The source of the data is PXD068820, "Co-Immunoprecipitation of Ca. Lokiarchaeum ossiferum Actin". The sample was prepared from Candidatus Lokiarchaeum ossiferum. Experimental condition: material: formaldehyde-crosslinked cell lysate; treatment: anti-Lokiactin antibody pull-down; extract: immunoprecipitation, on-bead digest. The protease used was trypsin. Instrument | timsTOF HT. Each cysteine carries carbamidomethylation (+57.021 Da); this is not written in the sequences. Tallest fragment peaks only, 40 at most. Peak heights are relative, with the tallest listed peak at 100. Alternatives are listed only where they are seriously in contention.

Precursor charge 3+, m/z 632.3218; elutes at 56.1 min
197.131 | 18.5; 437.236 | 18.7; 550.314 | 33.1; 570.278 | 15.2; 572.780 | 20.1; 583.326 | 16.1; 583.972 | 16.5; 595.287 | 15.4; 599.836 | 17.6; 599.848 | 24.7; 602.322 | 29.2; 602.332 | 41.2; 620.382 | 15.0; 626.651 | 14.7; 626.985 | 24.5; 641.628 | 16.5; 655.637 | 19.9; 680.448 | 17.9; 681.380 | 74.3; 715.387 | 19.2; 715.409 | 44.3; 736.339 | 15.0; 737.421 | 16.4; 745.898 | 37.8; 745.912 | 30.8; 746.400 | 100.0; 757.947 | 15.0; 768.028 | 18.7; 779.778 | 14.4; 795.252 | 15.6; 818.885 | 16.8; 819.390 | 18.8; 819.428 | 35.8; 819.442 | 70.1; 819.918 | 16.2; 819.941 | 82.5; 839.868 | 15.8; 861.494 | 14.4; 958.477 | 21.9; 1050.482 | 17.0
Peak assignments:
y9++ 550.31
y10++ 599.85
y5 602.32
prec-NH3+++ 626.65
prec-NH3+++ iso1 626.99
y11++ 681.38
y6 715.41
y12++ 745.90
y13++ 819.44
y13++ iso1 819.94
Sequence: EQFEYVRDLLGQELR (confidence 99%)
Mods: none
Chemical formula: C84H131N23O27
Cleavages seen: 7 of 14
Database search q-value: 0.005
Source protein: 50S ribosomal protein L3 (NEF87_002719, A0ABY6HSF2)
Location: 187-201
Residues whose order the peaks leave open: E1-Q2, R7-L9, G11-R15